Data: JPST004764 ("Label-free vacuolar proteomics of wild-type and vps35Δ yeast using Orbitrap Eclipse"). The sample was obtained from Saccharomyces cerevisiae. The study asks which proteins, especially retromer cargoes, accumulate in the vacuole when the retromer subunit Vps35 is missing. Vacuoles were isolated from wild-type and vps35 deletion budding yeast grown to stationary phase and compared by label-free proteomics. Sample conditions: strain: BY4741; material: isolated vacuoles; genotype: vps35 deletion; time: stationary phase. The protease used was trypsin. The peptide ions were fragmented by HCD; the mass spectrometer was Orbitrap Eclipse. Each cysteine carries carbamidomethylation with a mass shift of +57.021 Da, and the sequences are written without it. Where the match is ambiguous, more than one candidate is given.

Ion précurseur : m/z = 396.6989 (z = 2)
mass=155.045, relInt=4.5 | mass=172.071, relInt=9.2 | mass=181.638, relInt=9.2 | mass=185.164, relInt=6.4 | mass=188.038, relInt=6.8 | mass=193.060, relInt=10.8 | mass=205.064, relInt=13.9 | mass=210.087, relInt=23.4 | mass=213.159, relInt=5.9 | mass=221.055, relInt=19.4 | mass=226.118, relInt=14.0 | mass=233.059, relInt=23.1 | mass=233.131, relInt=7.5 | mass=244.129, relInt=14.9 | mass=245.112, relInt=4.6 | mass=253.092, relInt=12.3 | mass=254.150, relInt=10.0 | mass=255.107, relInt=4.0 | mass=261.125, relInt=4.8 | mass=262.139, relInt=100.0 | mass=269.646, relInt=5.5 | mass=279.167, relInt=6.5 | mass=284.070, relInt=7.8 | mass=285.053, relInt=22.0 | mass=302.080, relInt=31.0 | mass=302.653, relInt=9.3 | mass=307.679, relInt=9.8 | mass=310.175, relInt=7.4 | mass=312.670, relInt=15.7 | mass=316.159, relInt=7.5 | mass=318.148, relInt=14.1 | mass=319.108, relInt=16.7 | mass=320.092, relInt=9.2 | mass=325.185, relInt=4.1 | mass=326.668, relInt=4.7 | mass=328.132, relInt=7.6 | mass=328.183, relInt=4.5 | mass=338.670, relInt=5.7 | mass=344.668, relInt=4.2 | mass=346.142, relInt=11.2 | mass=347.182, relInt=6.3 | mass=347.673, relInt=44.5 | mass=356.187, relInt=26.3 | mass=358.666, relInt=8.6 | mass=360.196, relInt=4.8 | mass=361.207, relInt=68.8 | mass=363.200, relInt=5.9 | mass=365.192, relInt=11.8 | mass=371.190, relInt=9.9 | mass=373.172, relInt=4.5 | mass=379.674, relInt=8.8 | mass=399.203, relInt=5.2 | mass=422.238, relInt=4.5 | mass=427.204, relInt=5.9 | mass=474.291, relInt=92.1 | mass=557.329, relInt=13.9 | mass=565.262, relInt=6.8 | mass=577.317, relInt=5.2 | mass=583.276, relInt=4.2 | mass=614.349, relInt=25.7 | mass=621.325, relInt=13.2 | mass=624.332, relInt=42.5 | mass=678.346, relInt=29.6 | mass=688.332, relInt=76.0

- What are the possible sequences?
  - NGM(+15.99)IVDK (99%)

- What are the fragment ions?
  {"155.05": "b(2)-NH3", "172.07": "b(2)", "244.13": "y(2)-H2O", "245.11": "y(2)-NH3", "255.11": "b(3)-CH4SO", "262.14": "y(2)", "302.08": "b(3)-NH3", "302.65": "y(5)-NH3++", "318.15": "GM(+15.99)I internal", "319.11": "b(3)", "328.18": "IVD internal", "360.20": "M(+15.99)IV internal", "361.21": "y(3)", "474.29": "y(4)", "557.33": "y(5)-CH4SO", "614.35": "y(6)-CH4SO", "621.33": "y(5)", "678.35": "y(6)"}

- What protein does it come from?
  Probable ATP-dependent permease (ADP1, P25371), residues 153 to 159.

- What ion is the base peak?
  m/z 262.139 is due to y(2), that is, the last 2 residues (DK), charge 1+.